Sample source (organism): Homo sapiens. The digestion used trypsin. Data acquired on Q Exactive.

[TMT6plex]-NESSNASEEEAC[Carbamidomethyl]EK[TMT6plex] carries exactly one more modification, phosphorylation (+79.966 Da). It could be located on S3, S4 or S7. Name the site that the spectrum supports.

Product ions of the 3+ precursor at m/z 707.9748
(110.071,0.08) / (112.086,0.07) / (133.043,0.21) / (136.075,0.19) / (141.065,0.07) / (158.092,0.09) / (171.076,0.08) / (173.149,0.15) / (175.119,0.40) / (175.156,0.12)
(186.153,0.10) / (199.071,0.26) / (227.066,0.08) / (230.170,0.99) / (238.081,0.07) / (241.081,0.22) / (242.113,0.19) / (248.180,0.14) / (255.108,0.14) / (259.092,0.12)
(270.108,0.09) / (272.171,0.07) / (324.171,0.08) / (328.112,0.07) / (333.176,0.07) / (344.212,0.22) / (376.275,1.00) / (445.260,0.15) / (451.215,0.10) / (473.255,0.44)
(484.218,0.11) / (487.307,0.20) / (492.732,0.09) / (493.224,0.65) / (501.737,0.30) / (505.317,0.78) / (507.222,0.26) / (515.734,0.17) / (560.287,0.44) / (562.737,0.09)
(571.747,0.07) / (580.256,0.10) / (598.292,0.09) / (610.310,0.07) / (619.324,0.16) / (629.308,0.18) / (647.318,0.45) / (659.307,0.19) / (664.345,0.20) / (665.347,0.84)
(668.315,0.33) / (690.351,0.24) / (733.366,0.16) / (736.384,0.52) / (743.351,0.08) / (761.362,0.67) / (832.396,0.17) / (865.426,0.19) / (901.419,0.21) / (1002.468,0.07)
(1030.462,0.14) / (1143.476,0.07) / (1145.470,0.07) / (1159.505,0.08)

Ion evidence (b_4 at 647.318, b_5 at 761.362 and b_6 at 832.396) fits S7, not S4. Fits S7, not S3: b_3 at 560.287, b_4 at 647.318 and b_5 at 761.362. The modification sits at S7, so the peptide is [TMT6plex]-NESSNAS[Phospho]EEEAC[Carbamidomethyl]EK[TMT6plex].

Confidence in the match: very high, 99%
Annotated peaks: 133.043 = imm C(cam), 230.170 = tag ion, 241.081 = internal EE-H2O, 259.092 = internal EE, 324.171 = y_3-H2O++, 333.176 = y_3++, 344.212 = b_1, 376.275 = y_1, 445.260 = a_2, 473.255 = b_2, 487.307 = y_2-H2O, 505.317 = y_2, 560.287 = b_3, 619.324 = a_4, 629.308 = b_4-H2O, 647.318 = b_4, 665.347 = y_3, 733.366 = a_5, 736.384 = y_4, 743.351 = b_5-H2O, 761.362 = b_5, 832.396 = b_6, 865.426 = y_5, 901.419 = b_7-H3PO4, 1030.462 = b_8-H3PO4, 1159.505 = b_9-H3PO4